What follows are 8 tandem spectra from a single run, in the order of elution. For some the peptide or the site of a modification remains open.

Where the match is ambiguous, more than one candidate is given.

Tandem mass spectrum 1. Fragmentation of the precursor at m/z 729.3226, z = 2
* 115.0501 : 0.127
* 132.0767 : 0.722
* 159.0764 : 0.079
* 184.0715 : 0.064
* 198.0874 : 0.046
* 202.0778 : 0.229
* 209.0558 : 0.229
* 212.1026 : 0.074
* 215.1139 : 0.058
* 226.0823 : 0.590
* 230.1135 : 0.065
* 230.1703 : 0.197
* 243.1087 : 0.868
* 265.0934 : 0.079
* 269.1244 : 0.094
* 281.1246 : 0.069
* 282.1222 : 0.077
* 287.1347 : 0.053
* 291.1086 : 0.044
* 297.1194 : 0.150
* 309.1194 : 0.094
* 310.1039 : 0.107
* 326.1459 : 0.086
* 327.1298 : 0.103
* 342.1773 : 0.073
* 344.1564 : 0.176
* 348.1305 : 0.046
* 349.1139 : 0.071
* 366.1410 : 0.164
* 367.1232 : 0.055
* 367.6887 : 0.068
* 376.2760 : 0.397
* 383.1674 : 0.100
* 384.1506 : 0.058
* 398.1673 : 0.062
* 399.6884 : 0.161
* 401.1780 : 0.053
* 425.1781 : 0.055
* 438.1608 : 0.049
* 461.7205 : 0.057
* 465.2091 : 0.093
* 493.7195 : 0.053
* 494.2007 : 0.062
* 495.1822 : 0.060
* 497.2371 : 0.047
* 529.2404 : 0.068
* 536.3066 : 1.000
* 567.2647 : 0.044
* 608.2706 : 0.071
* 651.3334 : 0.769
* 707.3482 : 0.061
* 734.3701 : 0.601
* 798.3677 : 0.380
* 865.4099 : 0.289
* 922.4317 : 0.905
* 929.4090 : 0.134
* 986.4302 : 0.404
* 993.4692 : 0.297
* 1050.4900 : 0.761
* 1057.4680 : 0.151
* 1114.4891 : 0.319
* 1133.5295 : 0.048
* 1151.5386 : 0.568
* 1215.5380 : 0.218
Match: NQTGAGMM[Oxidation]DC[Carbamidomethyl]K[TMT6plex] (confident)
Calculated mass: 1456.6312 Da | Intensity explained: 76% | Order not fixed by the main ion series: N1-Q2
What each peak is: 159.0764 int(TG), 212.1026 int(QT-H2O), 215.1139 a2, 226.0823 b2-NH3, 230.1135 int(QT), 230.1703 tag ion, 243.1087 b2, 269.1244 int(QTG-H2O), 287.1347 int(QTG), 326.1459 b3-H2O, 327.1298 b3-NH3, 344.1564 b3, 376.2760 y1, 383.1674 b4-H2O, 384.1506 b4-NH3, 401.1780 b4, 461.7205 y6-CH4SO++, 465.2091 y5++, 493.7195 y6++, 529.2404 b6, 536.3066 y2, 608.2706 y9++, 651.3334 y3, 734.3701 y4-CH4SO, 798.3677 y4, 865.4099 y5-CH4SO, 922.4317 y6-CH4SO, 929.4090 y5, 986.4302 y6, 993.4692 y7-CH4SO, 1050.4900 y8-CH4SO, 1057.4680 y7, 1114.4891 y8, 1151.5386 y9-CH4SO, 1215.5380 y9

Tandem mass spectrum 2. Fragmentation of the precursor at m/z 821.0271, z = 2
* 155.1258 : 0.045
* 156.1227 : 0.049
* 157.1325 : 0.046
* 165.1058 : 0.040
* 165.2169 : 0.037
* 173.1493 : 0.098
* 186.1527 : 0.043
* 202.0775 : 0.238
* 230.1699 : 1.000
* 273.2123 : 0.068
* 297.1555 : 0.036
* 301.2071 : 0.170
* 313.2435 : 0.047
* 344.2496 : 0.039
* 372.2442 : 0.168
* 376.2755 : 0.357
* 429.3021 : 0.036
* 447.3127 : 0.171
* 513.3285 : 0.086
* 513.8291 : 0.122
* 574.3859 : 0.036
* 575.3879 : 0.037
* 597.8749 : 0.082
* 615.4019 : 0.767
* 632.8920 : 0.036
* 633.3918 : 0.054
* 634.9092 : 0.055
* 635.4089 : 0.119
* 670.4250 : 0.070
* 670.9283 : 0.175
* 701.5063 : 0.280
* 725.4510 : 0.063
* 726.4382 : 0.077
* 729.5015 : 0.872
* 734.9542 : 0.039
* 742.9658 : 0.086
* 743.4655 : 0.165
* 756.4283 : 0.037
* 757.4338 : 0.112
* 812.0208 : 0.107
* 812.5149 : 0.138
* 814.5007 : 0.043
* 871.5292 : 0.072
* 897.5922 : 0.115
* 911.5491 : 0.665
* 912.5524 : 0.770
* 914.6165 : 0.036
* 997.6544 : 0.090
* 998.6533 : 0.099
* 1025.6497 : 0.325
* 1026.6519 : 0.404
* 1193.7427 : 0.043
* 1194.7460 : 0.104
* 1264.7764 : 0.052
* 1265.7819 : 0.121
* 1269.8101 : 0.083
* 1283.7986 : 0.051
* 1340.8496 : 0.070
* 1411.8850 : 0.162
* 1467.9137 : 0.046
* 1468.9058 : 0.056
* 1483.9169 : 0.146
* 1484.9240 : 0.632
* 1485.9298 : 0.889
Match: [TMT6plex]-AAK[TMT6plex]PAQPAAK[TMT6plex] with an M+1 precursor (confident)
Calculated mass: 1639.0390 Da | Intensity explained: 68% | Order not fixed by the main ion series: P7-A8
What each peak is: 230.1699 tag ion, 273.2123 a1, 297.1555 int(PAQ), 301.2071 b1, 344.2496 a2, 372.2442 b2, 376.2755 y1, 429.3021 y2-H2O, 447.3127 y2, 513.3285 b6++, 513.8291 b6++ M+1, 615.4019 y4, 632.8920 b9++, 633.3918 b9++ M+1, 634.9092 y8++, 635.4089 y8++ M+1, 670.4250 y9++, 670.9283 y9++ M+1, 701.5063 a3, 726.4382 y5-NH3, 729.5015 b3, 743.4655 y5, 814.5007 y6, 897.5922 b5, 911.5491 y7, 912.5524 y7 M+1, 997.6544 a6, 998.6533 a6 M+1, 1025.6497 b6, 1026.6519 b6 M+1, 1193.7427 b8, 1194.7460 b8 M+1, 1264.7764 b9, 1265.7819 b9 M+1

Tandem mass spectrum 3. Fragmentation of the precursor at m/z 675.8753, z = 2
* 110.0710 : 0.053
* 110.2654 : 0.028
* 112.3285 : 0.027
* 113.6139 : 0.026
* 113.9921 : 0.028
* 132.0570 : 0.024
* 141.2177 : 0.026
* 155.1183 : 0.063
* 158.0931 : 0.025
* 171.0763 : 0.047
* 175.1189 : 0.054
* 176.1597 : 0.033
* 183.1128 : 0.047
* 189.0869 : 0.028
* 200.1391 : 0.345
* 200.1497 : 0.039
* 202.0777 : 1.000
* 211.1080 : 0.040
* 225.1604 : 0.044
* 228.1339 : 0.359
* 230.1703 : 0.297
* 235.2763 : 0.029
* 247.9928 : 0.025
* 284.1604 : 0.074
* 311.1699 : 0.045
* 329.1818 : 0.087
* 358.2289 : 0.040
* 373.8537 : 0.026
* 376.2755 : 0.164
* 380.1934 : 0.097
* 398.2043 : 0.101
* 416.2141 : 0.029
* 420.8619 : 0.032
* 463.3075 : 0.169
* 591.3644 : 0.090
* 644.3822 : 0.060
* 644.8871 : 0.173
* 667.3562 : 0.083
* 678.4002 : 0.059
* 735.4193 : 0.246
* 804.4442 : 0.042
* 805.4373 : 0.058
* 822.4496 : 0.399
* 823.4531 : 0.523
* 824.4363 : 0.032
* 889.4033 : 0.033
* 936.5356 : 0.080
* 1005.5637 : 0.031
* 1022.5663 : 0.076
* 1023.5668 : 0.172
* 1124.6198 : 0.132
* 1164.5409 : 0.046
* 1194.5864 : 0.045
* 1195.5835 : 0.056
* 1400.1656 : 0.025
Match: NLTSISGSQSK[TMT6plex] (confident)
Calculated mass: 1349.7353 Da | Intensity explained: 44% | Order not fixed by the main ion series: N1-L2
What each peak is: 200.1391 a2, 211.1080 b2-NH3, 228.1339 b2, 230.1703 tag ion, 311.1699 b3-H2O, 329.1818 b3, 376.2755 y1, 398.2043 b4-H2O, 416.2141 b4, 463.3075 y2, 591.3644 y3, 667.3562 precursor-NH3++, 678.4002 y4, 735.4193 y5, 804.4442 y6-H2O, 822.4496 y6, 1022.5663 y8

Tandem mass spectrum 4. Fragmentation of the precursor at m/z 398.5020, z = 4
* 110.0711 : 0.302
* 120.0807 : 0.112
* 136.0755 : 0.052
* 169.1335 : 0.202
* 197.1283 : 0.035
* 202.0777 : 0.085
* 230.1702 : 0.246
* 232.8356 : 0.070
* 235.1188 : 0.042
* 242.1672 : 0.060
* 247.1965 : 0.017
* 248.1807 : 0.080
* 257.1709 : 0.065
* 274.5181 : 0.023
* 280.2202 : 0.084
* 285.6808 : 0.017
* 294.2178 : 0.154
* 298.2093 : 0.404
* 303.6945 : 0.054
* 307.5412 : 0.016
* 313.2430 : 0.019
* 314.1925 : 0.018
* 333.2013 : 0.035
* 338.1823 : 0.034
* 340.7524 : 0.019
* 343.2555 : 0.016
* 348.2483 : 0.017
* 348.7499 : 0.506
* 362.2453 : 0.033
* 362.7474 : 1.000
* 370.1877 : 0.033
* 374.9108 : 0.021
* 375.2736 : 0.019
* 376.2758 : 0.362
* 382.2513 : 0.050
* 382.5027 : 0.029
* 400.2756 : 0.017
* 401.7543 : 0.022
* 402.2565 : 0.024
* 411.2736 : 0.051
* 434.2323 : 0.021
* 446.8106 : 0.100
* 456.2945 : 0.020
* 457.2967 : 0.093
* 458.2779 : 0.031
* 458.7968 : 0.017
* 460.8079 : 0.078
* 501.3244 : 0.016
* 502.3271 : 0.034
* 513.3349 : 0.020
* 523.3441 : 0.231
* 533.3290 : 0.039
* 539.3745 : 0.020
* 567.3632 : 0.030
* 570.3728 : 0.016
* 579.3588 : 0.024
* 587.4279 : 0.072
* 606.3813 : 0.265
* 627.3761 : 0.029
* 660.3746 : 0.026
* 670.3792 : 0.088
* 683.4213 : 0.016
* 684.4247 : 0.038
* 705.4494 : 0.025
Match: [TMT6plex]-K[TMT6plex]HPVM[Oxidation]FK[TMT6plex] with an M+1 precursor (confident)
Calculated mass: 1588.9732 Da | Intensity explained: 59% | Order not fixed by the main ion series: none
What each peak is: 110.0711 immonium H, 120.0807 immonium F, 169.1335 int(PV-CO), 197.1283 int(PV), 230.1702 tag ion, 235.1188 int(HP), 242.1672 b2+++, 274.5181 b3+++, 294.2178 b1++, 307.5412 b4+++, 362.7474 b2++, 376.2758 y1, 382.2513 precursor-CH4SO++++, 382.5027 precursor-CH4SO++++ M+1, 411.2736 b3++, 460.8079 b4++, 523.3441 y2, 587.4279 b1, 606.3813 y3-CH4SO, 670.3792 y3, 705.4494 y4-CH4SO

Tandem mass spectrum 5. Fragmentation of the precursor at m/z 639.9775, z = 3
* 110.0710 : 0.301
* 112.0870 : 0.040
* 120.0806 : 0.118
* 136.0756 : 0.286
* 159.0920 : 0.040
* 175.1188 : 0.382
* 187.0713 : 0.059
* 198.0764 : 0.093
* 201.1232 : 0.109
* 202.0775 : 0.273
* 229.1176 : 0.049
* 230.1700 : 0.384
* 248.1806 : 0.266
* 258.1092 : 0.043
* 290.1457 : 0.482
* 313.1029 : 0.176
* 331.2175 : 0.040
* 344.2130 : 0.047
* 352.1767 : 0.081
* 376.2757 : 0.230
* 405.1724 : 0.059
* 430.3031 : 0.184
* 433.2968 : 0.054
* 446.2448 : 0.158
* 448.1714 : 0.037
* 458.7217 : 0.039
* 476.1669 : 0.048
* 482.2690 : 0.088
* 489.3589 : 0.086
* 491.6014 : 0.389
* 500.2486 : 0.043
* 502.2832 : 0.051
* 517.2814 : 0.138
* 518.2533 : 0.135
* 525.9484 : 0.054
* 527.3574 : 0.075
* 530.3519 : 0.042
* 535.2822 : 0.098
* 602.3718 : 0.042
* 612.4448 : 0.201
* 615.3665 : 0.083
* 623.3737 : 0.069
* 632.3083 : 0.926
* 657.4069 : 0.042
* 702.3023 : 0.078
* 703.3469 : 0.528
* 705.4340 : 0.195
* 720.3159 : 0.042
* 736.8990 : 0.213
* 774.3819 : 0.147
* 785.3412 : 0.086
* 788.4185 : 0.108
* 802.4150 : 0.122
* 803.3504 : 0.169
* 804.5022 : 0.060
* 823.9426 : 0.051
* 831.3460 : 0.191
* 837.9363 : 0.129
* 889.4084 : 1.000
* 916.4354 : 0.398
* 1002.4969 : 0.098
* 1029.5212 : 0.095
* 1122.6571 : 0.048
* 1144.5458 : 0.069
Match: [TMT6plex]-TDADAADLLT[Dehydrated]SDIDDR (likely); alternatively [TMT6plex]-TDADAADLLTS[Dehydrated]DIDDR (unlikely); alternatively [TMT6plex]-TDADAADLLTSD[Dehydrated]IDDR (unlikely)
What each peak is under the best match: 112.0870 immonium R-NH3, 175.1188 y1, 187.0713 int(DA), 201.1232 int(DL-CO), 229.1176 int(DL), 230.1700 tag ion, 258.1092 int(ADA), 290.1457 y2, 331.2175 b1, 405.1724 y3, 446.2448 b2, 458.7217 y8++, 500.2486 y4-H2O, 517.2814 b3, 518.2533 y4, 632.3083 b4, 702.3023 y6-H2O, 703.3469 b5, 720.3159 y6, 774.3819 b6, 785.3412 y7-H2O, 803.3504 y7, 889.4084 b7, 916.4354 y8, 1002.4969 b8, 1029.5212 y9, 1144.5458 y10

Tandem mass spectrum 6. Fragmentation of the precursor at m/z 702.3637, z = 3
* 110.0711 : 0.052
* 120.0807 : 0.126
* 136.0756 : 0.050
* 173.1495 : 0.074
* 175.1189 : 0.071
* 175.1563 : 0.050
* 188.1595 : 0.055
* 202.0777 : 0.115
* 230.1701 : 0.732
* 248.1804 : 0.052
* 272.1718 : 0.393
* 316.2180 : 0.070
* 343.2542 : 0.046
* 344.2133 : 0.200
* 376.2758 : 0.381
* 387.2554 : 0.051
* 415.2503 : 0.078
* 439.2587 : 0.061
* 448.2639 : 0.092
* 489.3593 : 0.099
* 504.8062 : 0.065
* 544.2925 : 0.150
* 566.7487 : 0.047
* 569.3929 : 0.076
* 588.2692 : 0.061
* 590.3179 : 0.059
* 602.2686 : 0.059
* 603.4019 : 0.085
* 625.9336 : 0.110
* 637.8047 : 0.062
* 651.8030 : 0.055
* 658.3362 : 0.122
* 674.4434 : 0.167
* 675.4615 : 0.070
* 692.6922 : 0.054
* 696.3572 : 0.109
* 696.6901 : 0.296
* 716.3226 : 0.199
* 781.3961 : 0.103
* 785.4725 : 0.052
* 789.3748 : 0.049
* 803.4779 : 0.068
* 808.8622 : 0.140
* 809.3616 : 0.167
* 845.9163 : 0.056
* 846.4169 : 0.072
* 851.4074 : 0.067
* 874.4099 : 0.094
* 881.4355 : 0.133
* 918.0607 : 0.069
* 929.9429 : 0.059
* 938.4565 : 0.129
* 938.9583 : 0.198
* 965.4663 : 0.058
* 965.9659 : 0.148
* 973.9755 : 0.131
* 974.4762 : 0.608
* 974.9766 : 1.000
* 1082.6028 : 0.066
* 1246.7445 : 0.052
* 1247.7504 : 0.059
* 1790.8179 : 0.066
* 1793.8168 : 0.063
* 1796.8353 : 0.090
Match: [TMT6plex]-NAENMSFSAVEANIK[TMT6plex] and a sodium ion in place of a proton (+21.982 Da), position not fixed by the fragments (probable)
What each peak is: 120.0807 immonium F, 230.1701 tag ion, 316.2180 a1, 344.2133 b1, 376.2758 y1, 387.2554 a2, 415.2503 b2, 489.3593 y2, 544.2925 b3, 603.4019 y3, 658.3362 b4, 674.4434 y4, 696.3572 precursor-H2O+++, 696.6901 precursor-NH3+++, 781.3961 y12++, 789.3748 b5, 845.9163 y13++, 846.4169 y13++ M+1, 881.4355 y14++, 1082.6028 y8

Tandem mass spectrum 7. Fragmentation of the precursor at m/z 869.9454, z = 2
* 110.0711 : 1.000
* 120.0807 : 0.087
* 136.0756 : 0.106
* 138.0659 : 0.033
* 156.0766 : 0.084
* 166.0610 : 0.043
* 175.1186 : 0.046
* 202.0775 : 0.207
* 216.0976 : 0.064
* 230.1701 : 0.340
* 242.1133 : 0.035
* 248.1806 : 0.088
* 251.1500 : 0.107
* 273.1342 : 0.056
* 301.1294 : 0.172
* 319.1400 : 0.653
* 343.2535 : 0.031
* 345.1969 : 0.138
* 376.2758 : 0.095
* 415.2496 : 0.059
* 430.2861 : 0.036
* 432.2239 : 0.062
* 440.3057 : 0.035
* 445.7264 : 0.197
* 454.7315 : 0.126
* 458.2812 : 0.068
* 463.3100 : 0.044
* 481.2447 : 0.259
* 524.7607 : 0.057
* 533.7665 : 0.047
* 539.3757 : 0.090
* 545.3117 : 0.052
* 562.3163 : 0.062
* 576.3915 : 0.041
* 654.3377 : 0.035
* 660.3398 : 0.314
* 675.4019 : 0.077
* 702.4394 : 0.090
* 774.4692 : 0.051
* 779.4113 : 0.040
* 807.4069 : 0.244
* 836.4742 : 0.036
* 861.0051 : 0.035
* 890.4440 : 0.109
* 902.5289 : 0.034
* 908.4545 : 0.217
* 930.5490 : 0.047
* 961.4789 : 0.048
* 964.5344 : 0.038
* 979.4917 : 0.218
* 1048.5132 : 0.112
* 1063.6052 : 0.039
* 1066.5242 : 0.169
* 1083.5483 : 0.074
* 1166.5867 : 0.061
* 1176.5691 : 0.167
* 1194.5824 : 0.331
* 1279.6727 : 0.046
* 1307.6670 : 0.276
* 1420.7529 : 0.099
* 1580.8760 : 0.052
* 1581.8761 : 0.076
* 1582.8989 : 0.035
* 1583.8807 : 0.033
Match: [TMT6plex]-DISDFTASQLIHY (confident)
Calculated mass: 1737.8777 Da | Intensity explained: 68% | Order not fixed by the main ion series: none
What each peak is: 110.0711 immonium H, 120.0807 immonium F, 136.0756 immonium Y, 216.0976 int(SQ), 230.1701 tag ion, 251.1500 int(IH), 301.1294 y2-H2O, 319.1400 y2, 345.1969 b1, 430.2861 a2, 432.2239 y3, 458.2812 b2, 545.3117 b3, 660.3398 b4, 779.4113 b12++, 807.4069 b5, 890.4440 b6-H2O, 908.4545 b6, 961.4789 b7-H2O, 979.4917 b7, 1048.5132 b8-H2O, 1066.5242 b8, 1166.5867 a9, 1176.5691 b9-H2O, 1194.5824 b9, 1279.6727 a10, 1307.6670 b10, 1420.7529 b11

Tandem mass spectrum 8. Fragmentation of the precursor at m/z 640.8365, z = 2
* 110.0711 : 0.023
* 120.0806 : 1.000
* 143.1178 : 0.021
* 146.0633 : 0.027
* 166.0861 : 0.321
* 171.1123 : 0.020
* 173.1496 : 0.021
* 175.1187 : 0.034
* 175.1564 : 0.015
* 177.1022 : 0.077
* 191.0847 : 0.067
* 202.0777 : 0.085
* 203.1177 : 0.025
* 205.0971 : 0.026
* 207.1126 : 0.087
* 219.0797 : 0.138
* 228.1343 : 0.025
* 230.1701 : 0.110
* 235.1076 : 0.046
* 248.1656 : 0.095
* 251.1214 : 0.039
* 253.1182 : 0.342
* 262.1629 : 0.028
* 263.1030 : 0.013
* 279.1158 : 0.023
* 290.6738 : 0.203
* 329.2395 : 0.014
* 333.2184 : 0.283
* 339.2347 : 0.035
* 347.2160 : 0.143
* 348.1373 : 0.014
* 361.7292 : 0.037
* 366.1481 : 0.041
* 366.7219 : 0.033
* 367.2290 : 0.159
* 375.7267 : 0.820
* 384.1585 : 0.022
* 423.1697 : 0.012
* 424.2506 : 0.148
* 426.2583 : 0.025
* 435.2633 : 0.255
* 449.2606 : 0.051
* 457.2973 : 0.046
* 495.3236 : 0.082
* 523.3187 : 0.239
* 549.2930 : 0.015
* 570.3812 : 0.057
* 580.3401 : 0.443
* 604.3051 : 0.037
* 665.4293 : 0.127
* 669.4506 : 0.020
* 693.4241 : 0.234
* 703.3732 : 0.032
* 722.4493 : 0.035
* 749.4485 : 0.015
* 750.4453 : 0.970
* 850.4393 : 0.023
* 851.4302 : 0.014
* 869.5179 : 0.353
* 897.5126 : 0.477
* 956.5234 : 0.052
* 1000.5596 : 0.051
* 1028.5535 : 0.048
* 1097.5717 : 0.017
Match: [TMT6plex]-HGVGLGFMSF (confident)
Calculated mass: 1279.6586 Da | Intensity explained: 81% | Order not fixed by the main ion series: none
What each peak is: 110.0711 immonium H, 120.0806 immonium F, 143.1178 int(GL-CO), 166.0861 y1, 171.1123 int(GL), 177.1022 int(GF-CO), 191.0847 int(MS-CO), 205.0971 int(GF), 219.0797 int(MS), 228.1343 int(GLG), 230.1701 tag ion, 235.1076 y2-H2O, 251.1214 int(FM-CO), 253.1182 y2, 279.1158 int(FM), 339.2347 a1, 347.2160 b5++, 366.1481 y3-H2O, 366.7219 b6-H2O++, 367.2290 b1, 375.7267 b6++, 384.1585 y3, 423.1697 int(GFMS), 424.2506 b2, 449.2606 b7++, 495.3236 a3, 523.3187 b3, 549.2930 b9-H2O++, 580.3401 b4, 665.4293 a5, 693.4241 b5, 722.4493 a6, 750.4453 b6, 869.5179 a7, 897.5126 b7, 1000.5596 a8, 1028.5535 b8, 1097.5717 b9-H2O

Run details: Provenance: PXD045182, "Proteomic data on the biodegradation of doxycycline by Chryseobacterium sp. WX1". Sample source (organism): Chryseobacterium sp. P567. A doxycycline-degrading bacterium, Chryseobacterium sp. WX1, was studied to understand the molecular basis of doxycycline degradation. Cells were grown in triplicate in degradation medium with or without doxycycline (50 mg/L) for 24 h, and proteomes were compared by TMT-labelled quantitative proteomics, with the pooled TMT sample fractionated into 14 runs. Recorded for this sample: strain: WX1; material: cells; time: 24 h; medium: doxycycline degradation medium. Peptides were generated by digestion with trypsin. Mass spectrometer: Orbitrap Exploris 480. Fragmentation method: HCD.